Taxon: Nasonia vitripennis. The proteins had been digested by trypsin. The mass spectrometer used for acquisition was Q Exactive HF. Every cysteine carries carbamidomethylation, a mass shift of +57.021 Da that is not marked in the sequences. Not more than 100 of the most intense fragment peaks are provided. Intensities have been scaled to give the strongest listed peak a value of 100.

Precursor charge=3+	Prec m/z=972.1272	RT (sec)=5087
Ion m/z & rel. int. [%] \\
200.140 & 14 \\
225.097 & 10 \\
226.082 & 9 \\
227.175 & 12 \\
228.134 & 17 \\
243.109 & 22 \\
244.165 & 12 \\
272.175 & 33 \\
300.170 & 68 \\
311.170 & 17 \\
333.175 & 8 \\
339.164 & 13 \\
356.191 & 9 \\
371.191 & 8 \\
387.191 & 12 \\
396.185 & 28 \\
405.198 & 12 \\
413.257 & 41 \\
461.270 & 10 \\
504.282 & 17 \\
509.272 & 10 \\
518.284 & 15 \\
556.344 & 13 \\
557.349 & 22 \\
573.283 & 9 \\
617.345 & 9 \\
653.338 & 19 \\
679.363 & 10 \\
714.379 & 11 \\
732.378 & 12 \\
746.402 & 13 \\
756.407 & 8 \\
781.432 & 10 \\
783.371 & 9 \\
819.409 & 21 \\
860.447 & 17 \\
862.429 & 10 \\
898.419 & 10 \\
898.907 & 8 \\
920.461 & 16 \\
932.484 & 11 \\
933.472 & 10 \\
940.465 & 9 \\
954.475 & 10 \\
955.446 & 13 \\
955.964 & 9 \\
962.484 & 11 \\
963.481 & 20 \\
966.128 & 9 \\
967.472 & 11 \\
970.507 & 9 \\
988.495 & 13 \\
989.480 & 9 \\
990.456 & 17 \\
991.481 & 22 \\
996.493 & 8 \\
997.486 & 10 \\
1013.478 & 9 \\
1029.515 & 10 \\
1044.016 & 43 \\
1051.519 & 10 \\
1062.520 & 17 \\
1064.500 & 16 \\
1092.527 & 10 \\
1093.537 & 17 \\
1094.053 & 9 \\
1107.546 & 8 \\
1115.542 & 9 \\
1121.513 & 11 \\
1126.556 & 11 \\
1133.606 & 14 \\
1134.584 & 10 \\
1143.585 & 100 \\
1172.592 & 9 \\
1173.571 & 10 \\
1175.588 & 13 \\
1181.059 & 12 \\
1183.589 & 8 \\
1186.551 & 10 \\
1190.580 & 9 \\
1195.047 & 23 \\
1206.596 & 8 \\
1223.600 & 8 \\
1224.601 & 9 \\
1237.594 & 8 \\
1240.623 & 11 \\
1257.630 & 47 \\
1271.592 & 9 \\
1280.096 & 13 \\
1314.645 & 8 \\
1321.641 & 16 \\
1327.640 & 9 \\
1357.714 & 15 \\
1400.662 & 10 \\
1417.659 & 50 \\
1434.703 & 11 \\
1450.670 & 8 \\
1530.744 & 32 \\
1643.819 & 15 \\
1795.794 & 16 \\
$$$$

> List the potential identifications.
QNIGIFDFALTEDEMQAMNGLDKGEK (confidence 99%)

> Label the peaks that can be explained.
b2-H2O 225.10
b2-NH3 226.08
b2 243.11
y3 333.18
b3-NH3 339.16
b3 356.19
b4-NH3 396.19
y4 461.27
b5-NH3 509.27
y7 746.40
y8 860.45
parent-H2O^3 966.13
b9-H2O 988.50
b9-NH3 989.48
y18^2 990.46
y9 991.48
y10 1062.52
y20^2 1121.51
y11-H2O 1172.59
y11-NH3 1173.57
y11 1190.58
y21^2 1195.05
y23-NH3^2 1271.59
y23^2 1280.10
y12 1321.64
y24-H2O^2 1327.64
y13 1450.67
y16 1795.79

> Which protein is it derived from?
NADP-dependent oxidoreductase domain-containing protein (100114086, A0A7M7GCF8), residues 300 to 325.

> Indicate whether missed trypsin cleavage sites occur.
n = 1; after K23.

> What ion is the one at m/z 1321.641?
The peak at m/z 1321.641 is the ion y12, which here means the last 12 residues (MQAMNGLDKGEK), charge 1+.

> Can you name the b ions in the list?
b2 and b3.